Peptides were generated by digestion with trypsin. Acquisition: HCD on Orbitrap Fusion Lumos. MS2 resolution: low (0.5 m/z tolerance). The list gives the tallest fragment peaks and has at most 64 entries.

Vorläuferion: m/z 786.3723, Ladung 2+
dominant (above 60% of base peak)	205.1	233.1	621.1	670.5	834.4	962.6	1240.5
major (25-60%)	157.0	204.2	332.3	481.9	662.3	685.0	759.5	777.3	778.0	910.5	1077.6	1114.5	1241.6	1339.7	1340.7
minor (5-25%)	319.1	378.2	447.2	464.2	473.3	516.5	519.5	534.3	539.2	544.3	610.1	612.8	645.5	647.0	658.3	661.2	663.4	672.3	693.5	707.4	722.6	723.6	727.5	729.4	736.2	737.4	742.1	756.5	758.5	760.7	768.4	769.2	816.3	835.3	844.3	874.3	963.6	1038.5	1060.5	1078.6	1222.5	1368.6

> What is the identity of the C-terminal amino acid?
Lysine (K).

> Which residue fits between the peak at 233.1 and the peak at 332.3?
Delta = 99.2; match: valine (V) (residue mass 99.1).

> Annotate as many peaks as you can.
- 204.2: y2 +GK
- 319.1: y3 +D
- 447.2: y4 +K
- 534.3: y5 +S
- 662.3: y7 +GA
- 834.4: y9 +GD
- 962.6: y10 +K
- 481.9: y10++
- 1077.6: y11 +D
- 539.2: y11++
- 1240.5: y12 +Y
- 621.1: y12++
- 1339.7: y13 +V
- 670.5: y13++
- 233.1: b2 +TM
- 332.3: b3 +V
- 910.5: b8
- 1038.5: b10 +GA
- 1368.6: b13 +SKD
- 685.0: b13++
- 1060.5: y11-NH3
- 205.1: a2
- 663.4: y7 isotope
- 835.3: y9 isotope
- 963.6: y10 isotope
- 1078.6: y11 isotope
- 1241.6: y12 isotope
- 1340.7: y13 isotope

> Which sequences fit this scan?
#1 TMVYDKGDGASKDGK [high, 99%]

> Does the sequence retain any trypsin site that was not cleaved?
2 missed: after K6 and K12.

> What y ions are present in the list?
y2, y3, y4, y5, y7, y9, y10, y11, y12 and y13.